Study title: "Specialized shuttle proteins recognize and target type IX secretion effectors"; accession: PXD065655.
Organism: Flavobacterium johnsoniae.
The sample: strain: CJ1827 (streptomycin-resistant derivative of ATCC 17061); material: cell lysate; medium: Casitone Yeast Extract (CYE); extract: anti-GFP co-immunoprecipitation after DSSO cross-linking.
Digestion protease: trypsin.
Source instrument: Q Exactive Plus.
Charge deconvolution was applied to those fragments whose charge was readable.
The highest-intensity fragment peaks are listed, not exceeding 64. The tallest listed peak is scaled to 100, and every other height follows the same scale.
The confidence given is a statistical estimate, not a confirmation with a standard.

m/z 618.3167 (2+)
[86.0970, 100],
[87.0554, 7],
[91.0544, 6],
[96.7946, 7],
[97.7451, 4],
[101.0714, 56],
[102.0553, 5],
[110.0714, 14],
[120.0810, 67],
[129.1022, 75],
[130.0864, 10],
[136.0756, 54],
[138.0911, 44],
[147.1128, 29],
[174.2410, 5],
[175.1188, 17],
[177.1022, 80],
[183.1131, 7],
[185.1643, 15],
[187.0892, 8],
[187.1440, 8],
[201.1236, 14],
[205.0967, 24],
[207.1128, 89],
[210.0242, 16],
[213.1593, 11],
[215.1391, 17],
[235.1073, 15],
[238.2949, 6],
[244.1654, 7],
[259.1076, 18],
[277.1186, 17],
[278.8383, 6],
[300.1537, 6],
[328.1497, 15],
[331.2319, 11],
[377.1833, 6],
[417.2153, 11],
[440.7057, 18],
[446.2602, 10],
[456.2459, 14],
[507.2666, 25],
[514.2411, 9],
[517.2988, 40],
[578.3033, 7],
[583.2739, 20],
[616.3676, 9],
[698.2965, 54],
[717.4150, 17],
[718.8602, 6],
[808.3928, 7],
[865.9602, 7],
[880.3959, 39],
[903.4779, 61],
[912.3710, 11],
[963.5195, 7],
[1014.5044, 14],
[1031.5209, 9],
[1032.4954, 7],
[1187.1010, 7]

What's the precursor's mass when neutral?
Mass (neutral) 1234.619 Da, computed as (m/z − 1.00728) × 2.

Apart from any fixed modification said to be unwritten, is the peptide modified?
No, none.

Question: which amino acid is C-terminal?
Lysine, i.e. K.

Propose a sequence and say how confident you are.
GFQGETVADLAK
Confidence: very strong, 99%

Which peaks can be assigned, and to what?
y1 +K 147.1128, y3 +LA 331.2319, y4 +D 446.2602, y5 +A 517.2988, y6 +V 616.3676, y7 +T 717.4150, y9 +GE 903.4779, b2 +GF 205.0967, y1-H2O 129.1022, y1-NH3 130.0864, y2-NH3 201.1236, y10-NH3 1014.5044, y10-H2O²⁺ 507.2666, b2-H2O 187.0892, a2 177.1022, int ADL 300.1537, imm. L/I 86.0970, imm. Q 101.0714, imm. E 102.0553, imm. F 120.0810

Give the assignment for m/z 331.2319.
m/z 331.2319 is y3: the last 3 residues (LAK), charge 1+.

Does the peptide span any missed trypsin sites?
There are none.

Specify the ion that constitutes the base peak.
m/z 86.0970 is assigned as imm. L/I, that is, the immonium ion of leucine or isoleucine.